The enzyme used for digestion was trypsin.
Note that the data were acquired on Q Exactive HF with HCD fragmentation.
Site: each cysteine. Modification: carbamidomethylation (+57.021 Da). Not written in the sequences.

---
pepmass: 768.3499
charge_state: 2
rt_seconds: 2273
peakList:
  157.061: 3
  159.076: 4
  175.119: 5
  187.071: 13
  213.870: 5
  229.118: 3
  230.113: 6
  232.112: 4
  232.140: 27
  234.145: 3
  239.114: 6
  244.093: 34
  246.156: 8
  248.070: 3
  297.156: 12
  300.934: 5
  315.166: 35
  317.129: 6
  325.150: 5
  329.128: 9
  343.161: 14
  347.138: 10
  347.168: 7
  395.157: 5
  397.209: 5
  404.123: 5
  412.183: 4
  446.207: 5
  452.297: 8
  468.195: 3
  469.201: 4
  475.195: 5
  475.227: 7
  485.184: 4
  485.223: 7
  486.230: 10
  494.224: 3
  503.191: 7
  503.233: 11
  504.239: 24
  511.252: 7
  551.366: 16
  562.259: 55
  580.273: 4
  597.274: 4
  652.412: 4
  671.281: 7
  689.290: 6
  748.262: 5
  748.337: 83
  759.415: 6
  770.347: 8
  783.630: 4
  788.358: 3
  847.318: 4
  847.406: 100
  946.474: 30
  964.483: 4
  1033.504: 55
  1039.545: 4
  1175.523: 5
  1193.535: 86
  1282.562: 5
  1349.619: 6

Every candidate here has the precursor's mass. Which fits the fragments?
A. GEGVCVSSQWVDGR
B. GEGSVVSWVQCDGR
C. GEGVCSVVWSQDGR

GEGVCSVVWSQDGR (C). The b and y ions that match come to 13 for A, 6 for B and 18 for C.

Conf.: 0.99
Annotated peaks:
y1 175.119
y2 232.140
y3 347.168
y4 475.227
y5 562.259
y6 748.337
y7 847.406
y8 946.474
y9 1033.504
y10 1193.535
y10++ 597.274
y12 1349.619
b2 187.071
b3 244.093
b4 343.161
b5 503.191
b7 689.290
b8 788.358
y10-H2O 1175.523
b4-H2O 325.150
b5-H2O 485.184
b7-H2O 671.281
b8-H2O 770.347
a2 159.076
a4 315.166
a5 475.195
internal CS 248.070
internal GVC 317.129
internal VCS-H2O 329.128
internal VCS 347.138
internal VCSV 446.207